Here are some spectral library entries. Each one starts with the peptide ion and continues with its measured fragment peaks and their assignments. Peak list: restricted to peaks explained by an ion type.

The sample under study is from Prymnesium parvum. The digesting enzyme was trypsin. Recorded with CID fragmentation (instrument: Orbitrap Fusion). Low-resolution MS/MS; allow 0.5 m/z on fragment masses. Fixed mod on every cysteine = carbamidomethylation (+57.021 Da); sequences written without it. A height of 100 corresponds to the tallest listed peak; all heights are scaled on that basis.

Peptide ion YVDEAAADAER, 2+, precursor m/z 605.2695
948.5 / 39.02 y9 isotope
947.5 / 100.00 y9
832.4 / 14.62 y8
720.3 / 14.14 b7
703.4 / 34.99 y7
649.4 / 15.54 b6
632.3 / 74.55 y6
596.3 / 65.89 p-H2O++
579.2 / 11.79 b5 isotope
578.2 / 26.42 b5
562.3 / 14.81 y5 isotope
561.3 / 50.63 y5
560.3 / 14.22 b5-H2O
507.2 / 27.40 b4
490.2 / 25.71 y4
378.2 / 13.97 b3
375.2 / 17.08 y3
263.1 / 40.20 b2
P(correct): 99%

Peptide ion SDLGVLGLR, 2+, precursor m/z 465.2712
755.5 / 5.57 b8
727.5 / 28.88 y7
642.3 / 6.12 b7
614.4 / 50.68 y6
585.3 / 49.29 b6
567.3 / 10.33 b6-H2O
557.4 / 16.21 y5
472.3 / 30.37 b5
459.2 / 2.48 y4 isotope
458.3 / 100.00 y4
456.2 / 24.66 p-H2O++
454.2 / 14.66 b5-H2O
444.2 / 6.41 a5
373.2 / 12.73 b4
364.3 / 23.11 y7++
355.2 / 5.28 b4-H2O
345.2 / 70.65 y3
316.1 / 20.80 b3
298.3 / 9.69 b3-H2O
288.2 / 11.74 y2
270.2 / 2.78 y2-H2O
203.1 / 12.22 b2
185.1 / 6.32 b2-H2O
175.1 / 11.21 y1 or a2
157.1 / 6.27 y1-H2O
P(correct): 99%